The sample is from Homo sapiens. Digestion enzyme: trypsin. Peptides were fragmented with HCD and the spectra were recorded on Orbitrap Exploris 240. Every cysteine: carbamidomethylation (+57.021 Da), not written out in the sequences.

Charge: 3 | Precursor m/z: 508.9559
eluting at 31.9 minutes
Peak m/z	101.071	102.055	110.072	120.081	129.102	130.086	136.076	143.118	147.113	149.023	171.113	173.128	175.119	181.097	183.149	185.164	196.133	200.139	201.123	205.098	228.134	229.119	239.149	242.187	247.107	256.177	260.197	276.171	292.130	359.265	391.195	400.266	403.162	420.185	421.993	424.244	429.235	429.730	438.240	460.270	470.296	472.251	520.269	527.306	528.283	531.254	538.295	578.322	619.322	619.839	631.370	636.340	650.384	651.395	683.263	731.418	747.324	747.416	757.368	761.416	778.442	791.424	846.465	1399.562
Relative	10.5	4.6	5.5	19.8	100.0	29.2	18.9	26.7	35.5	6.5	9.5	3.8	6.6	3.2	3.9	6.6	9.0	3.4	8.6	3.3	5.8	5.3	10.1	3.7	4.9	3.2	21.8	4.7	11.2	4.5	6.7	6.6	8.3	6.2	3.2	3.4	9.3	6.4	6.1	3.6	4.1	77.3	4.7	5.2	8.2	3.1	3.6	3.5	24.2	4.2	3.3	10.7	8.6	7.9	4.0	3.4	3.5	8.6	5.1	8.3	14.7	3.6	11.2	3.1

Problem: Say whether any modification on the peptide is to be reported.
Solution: Nope.

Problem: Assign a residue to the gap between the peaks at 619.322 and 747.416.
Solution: The residue mass of lysine (K) is 128.095, which matches the gap of 128.094.

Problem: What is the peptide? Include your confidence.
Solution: VRTDFKQYQVLK
Assignment confidence: 99%
Also possible: none

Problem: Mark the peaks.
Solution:
y1-H2O: 129.10
b4: 472.25
y1: 147.11
y1-NH3: 130.09
b5: 619.32
y2: 260.20
b2-NH3++: 120.08
immonium Y: 136.08
y6: 778.44
QY internal: 292.13
immonium Q: 101.07
b2-NH3: 239.15
b7-H2O++: 429.24
b6: 747.42
y5: 650.38
y6-NH3: 761.42
DFK internal: 391.20
b7-NH3++: 429.73
QYQ internal: 420.19
b7++: 438.24
QV internal: 228.13
y8++: 527.31
FK internal: 276.17
y3: 359.27
y4-NH3: 470.30
y2-H2O: 242.19
QV-CO internal: 200.14
b2: 256.18

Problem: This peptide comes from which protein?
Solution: Pre-mRNA-processing-splicing factor 8 (PRPF8, Q6P2Q9), residues 1438 to 1449.

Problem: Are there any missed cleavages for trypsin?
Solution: The enzyme failed to cut after R2 and K6, giving a count of 2.

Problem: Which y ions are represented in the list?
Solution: y1, y2, y3, y5, y6 and y8.

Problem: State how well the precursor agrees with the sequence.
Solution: Against the calculated m/z of 508.9559, the error is -0.1 ppm.